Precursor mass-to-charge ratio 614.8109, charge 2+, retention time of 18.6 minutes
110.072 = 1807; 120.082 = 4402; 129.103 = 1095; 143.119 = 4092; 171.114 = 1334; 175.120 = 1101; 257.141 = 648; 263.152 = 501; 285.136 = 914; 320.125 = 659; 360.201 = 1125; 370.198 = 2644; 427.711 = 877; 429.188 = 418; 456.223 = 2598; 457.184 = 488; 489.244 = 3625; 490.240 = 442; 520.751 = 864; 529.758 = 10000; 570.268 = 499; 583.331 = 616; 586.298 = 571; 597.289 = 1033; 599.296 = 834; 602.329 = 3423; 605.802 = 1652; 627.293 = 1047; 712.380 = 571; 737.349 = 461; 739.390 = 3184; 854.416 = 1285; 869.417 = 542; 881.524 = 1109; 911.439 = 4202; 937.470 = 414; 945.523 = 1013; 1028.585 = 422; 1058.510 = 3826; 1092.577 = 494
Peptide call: GIFGDHIEANR 99%
Molecular formula: C53H81N17O17; Monoisotopic mass: 1227.5996 Da; Explained intensity: 84%; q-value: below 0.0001; Protein: Glucose-6-phosphate 1-dehydrogenase (zwf, A0A4P6HU13); Location: 394-404; Measured neutral mass: 1227.607 Da; Residues whose order the peaks leave open: A9-N10
What each peak is: 175.120 [y1], 360.201 [y3], 489.244 [y4], 602.329 [y5], 739.390 [y6], 370.198 [y6 2+], 854.416 [y7], 427.711 [y7 2+], 911.439 [y8], 456.223 [y8 2+], 1058.510 [y9], 529.758 [y9 2+], 586.298 [y10 2+], 171.114 [b2], 627.293 [b6], 869.417 [b8], 520.751 [y9-H2O 2+], 143.119 [a2], 599.296 [a6], 605.802 [p-H2O 2+], 320.125 [internal FGD], 457.184 [internal FGDH], 110.072 [imm(H)], 120.082 [imm(F)]

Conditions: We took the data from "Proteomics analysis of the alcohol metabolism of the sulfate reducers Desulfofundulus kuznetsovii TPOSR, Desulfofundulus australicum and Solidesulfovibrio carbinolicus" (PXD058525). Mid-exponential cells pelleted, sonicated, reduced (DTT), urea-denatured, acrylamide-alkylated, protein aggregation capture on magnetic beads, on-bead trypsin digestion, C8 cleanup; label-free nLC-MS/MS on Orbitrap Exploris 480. The sample: material: cells; genotype: wild type; treatment: electron donor: ethanol; dose: 20 mM; medium: sulfate basal medium with cobalt and vitamin B12; time: mid-exponential phase. Proteins were subjected to digestion with trypsin. Mass spectrometer: Orbitrap Exploris 480. Fragmentation method: HCD.